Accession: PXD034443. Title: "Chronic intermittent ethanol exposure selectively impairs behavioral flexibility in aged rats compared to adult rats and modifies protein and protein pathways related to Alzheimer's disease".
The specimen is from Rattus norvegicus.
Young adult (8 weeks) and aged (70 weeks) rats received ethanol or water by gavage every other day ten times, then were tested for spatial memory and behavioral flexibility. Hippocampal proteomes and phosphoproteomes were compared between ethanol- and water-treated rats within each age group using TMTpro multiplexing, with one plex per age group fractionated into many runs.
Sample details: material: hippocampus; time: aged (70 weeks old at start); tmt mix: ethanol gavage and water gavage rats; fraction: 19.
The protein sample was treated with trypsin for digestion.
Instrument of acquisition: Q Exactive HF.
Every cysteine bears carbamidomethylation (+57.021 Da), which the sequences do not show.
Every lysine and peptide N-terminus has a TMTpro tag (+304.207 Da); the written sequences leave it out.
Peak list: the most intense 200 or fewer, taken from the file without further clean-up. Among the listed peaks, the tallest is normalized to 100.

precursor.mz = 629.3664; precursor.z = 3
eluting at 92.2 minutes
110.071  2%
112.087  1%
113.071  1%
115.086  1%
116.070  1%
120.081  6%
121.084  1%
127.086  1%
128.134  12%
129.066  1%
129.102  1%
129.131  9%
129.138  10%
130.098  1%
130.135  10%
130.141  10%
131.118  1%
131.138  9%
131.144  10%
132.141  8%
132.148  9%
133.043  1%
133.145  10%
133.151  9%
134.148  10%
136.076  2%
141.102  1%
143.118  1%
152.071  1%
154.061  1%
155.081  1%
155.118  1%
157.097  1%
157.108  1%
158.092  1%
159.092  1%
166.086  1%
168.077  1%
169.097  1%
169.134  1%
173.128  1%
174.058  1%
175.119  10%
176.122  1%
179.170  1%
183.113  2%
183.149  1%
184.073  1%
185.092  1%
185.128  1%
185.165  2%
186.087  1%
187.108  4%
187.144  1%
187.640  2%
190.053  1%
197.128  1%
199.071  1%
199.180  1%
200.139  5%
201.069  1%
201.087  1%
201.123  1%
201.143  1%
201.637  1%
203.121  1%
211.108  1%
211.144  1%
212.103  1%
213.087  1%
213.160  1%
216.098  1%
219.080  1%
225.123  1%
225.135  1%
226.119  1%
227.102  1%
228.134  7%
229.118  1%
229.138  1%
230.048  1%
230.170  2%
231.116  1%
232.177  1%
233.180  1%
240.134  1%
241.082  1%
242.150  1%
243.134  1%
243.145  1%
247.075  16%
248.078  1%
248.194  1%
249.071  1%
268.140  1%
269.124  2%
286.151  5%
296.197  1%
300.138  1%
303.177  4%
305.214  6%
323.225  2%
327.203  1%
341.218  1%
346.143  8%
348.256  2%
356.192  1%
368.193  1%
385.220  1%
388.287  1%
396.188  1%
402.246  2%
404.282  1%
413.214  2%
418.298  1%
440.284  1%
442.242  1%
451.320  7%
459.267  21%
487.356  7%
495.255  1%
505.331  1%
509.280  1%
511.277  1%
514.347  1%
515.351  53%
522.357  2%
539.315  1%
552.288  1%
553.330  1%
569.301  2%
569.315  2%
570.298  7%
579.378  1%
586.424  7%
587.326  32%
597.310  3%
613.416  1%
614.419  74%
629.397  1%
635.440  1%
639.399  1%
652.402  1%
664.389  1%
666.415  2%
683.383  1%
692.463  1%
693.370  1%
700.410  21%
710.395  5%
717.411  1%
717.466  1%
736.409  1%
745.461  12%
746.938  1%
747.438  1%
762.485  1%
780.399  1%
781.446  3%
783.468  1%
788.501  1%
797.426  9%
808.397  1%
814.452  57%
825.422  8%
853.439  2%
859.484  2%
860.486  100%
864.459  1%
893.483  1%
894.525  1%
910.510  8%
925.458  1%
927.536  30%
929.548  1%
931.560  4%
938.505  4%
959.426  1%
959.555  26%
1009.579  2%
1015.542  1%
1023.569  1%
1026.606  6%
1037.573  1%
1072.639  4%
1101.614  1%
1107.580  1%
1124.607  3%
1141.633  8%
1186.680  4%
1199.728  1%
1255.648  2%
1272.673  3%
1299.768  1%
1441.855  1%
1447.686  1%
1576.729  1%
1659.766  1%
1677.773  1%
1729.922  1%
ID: PLVMDVLNIQGVQR
Match probability: 99%
Chemical formula: C77[13C]7H145N21[15N]2O23S | Precursor error: -0.3 ppm | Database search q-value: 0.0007 | Measured neutral mass: 1885.077 Da | Residues whose order the peaks leave open: P1-L2
Peak labels: y1 175.119, y2 303.177, y3 402.246, y4 459.267, y5 587.326, y6 700.410, y7 814.452, y8 927.536, y9 1026.606, y10 1141.633, y11 1272.673, b2 515.351, b3 614.419, b4 745.461, b5 860.486, b6 959.555, b7 1072.639, b8 1186.680, b9 1299.768, y1-18 157.108, y1-17 158.092, y2-17 286.151, y3-17 385.220, y4-17 442.242, y5-17 570.298, y6-17 683.383, y7-17 797.426, y8-17 910.510, y9-17 1009.579, y10-17 1124.607, y11-17 1255.648, a2 487.356, a3 586.424, a4 717.466, a6 931.560, int(GV-28) 129.102, int(GV) 157.097, int(LV-28) 185.165, int(QG) 186.087, int(LN-28) 200.139, int(VM-28) 203.121, int(LV) 213.160, int(MD-28) 219.080, int(LN) 228.134, int(VM) 231.116, int(IQ) 242.150, int(MD) 247.075, int(VLN) 327.203, int(LNI) 341.218, int(VMD) 346.143, int(NIQ) 356.192, int(NIQG) 413.214, int(VLNI) 440.284, immonium R-17 112.087, cleaved tag 305.214, tag reporter 128.134, tag reporter 129.131, tag reporter 129.138, tag reporter 130.135, tag reporter 130.141, tag reporter 131.138, tag reporter 131.144, tag reporter 132.141, tag reporter 132.148, tag reporter 133.145, tag reporter 133.151, tag reporter 134.148, y1 iso1 176.122, int(LN) iso1 229.138, int(MD) iso1 248.078